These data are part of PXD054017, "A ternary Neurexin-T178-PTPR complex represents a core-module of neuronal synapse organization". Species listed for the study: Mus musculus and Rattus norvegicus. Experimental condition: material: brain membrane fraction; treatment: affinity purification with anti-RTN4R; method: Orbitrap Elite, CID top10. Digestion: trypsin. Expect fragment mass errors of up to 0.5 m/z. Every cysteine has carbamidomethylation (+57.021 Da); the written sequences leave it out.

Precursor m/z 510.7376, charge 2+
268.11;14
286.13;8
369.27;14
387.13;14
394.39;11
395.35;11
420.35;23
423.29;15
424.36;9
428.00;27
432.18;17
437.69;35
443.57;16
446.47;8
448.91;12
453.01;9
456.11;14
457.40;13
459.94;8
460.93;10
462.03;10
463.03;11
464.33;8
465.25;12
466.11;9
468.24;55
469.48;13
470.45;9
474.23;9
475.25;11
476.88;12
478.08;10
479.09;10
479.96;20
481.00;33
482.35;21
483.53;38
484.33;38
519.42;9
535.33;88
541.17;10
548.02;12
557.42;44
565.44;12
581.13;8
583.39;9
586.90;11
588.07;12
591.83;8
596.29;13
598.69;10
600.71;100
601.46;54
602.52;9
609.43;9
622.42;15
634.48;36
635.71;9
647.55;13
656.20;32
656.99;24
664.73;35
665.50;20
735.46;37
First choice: [Formyl]-QETVDCLK
How sure: 0.90
Also possible: n/a
Monoisotopic mass: 1019.4594 Da; Backbone bonds with an ion: 4 of 7; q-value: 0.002; Precursor neutral mass: 1019.461 Da
Annotation:
b2	286.13
b3-H2O	369.27
y3	420.35
y4	535.33
b5	601.46
b5+i	602.52
y5	634.48
y6	735.46